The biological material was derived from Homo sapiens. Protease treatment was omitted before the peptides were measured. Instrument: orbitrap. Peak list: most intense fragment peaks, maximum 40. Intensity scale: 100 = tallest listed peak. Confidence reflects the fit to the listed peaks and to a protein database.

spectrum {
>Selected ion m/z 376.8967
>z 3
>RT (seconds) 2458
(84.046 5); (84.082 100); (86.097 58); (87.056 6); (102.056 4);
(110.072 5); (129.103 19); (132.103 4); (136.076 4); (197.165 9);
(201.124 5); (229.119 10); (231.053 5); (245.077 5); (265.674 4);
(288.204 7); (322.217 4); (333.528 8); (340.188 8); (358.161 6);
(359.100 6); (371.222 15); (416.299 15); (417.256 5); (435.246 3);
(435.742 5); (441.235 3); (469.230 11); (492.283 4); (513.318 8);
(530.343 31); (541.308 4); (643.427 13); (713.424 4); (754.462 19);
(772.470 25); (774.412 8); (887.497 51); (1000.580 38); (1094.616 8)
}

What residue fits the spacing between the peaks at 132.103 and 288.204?
Between the peaks lies a gap of 156.101, matching arginine (R), for which the residue mass is 156.101.

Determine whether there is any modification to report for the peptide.
No modifications to list.

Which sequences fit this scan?
KLDELNKRL
Certainty: secure, 99%

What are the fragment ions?
Imm-E-H2O 84.046; Imm-K-NH3 84.082; Imm-L/I 86.097; Imm-N 87.056; Imm-E 102.056; y1 132.103; LD-CO internal 201.124; LD internal 229.119; DE internal 245.077; y4++ 265.674; y2 288.204; y5++ 322.217; b3-NH3 340.188; LDE internal 358.161; precursor-NH3+++ 371.222; y3 416.299; y7-H2O++ 435.246; y7-NH3++ 435.742; b4-NH3 469.230; y8-NH3++ 492.283; y4-NH3 513.318; y4 530.343; y5 643.427; y6-H2O 754.462; y6 772.470; y7 887.497; y8 1000.580